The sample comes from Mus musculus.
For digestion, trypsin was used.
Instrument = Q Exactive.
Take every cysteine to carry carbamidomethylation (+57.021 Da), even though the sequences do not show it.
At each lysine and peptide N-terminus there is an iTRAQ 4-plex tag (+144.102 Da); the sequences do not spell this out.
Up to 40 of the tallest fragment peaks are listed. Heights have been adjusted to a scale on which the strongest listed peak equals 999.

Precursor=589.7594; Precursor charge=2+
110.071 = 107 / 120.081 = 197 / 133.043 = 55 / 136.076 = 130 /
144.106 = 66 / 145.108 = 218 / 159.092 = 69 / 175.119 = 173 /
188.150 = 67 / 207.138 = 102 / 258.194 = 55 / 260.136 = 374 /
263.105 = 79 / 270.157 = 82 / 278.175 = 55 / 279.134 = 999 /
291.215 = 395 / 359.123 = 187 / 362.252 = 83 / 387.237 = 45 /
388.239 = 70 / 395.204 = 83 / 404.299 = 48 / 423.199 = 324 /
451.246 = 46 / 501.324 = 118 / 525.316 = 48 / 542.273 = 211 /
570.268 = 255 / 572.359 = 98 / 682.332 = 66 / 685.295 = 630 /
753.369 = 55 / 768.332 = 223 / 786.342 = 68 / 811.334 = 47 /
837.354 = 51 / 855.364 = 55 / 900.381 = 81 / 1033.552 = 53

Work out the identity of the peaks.
279.134 y2; 260.136 b1; 423.199 b2; 570.268 b3; 685.295 b4; 786.342 b5; 900.381 b6; 768.332 b5-H2O; 395.204 a2; 542.273 a3; 120.081 imm. F; 136.076 imm. Y; 145.108 intact tag

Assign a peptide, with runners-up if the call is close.
DYFDTNPY
Estimated confidence: 98%

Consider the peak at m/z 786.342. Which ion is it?
The identity of the m/z 786.342 peak is b5: the first 5 residues (DYFDT), charge 1+.